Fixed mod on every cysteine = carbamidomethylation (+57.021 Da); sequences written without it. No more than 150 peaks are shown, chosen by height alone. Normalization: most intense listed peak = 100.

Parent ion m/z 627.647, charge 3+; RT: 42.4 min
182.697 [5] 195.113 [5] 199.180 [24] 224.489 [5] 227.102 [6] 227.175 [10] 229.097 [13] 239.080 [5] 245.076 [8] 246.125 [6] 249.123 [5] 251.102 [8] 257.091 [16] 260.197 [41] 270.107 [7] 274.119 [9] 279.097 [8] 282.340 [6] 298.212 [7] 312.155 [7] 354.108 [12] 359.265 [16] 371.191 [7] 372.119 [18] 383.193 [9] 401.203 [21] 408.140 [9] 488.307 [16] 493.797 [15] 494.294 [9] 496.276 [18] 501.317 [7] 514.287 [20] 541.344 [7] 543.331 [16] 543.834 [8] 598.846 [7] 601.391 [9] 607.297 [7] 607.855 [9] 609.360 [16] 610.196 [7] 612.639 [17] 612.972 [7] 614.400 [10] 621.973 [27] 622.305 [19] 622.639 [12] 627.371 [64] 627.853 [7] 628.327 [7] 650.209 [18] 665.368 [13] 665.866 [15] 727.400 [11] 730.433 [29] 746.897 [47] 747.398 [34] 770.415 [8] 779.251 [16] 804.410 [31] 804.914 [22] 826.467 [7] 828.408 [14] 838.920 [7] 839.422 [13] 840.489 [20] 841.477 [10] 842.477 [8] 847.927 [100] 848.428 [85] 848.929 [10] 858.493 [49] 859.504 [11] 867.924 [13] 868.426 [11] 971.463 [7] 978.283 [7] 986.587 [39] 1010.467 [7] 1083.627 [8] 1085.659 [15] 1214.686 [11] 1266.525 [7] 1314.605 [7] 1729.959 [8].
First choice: WSDYDEVKQELEVLK (prob. 99%)
Modifications: none | Molecular formula: C85H129N19O29 | Explained intensity: 58% | Backbone bonds with an ion: 13 of 14 | Species: Chaetomium thermophilum | Observed mass: 1879.919 Da | Stretches of unproven order: L14-K15
Peak identities: {"245.076": "internal DE", "246.125": "a2", "251.102": "internal DY-CO", "260.197": "y2", "274.119": "b2", "279.097": "internal DY", "359.265": "y3", "371.191": "internal QEL", "408.140": "internal YDE", "488.307": "y4", "493.797": "y8²⁺", "543.331": "y9²⁺", "543.834": "y9²⁺+i", "598.846": "y10-H2O²⁺", "601.391": "y5", "607.855": "y10²⁺", "621.973": "prec-NH3³⁺", "622.305": "prec-NH3³⁺+i", "622.639": "prec-NH3³⁺+2i", "665.368": "y11²⁺", "665.866": "y11²⁺+i", "730.433": "y6", "746.897": "y12²⁺", "747.398": "y12²⁺+i", "804.410": "y13²⁺", "804.914": "y13²⁺+i", "838.920": "y14-H2O²⁺", "839.422": "y14-NH3²⁺", "840.489": "y7-H2O", "847.927": "y14²⁺", "848.428": "y14²⁺+i", "848.929": "y14²⁺+2i", "858.493": "y7", "986.587": "y8", "1085.659": "y9"}

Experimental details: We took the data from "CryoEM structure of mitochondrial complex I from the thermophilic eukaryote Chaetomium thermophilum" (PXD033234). This one is from Thermochaetoides thermophila. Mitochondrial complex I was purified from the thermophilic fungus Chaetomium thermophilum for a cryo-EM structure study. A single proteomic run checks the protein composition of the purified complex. The sample: material: purified mitochondrial complex I. Enzyme used for proteolysis: trypsin. Instrument = Orbitrap Fusion Lumos; fragmentation = HCD.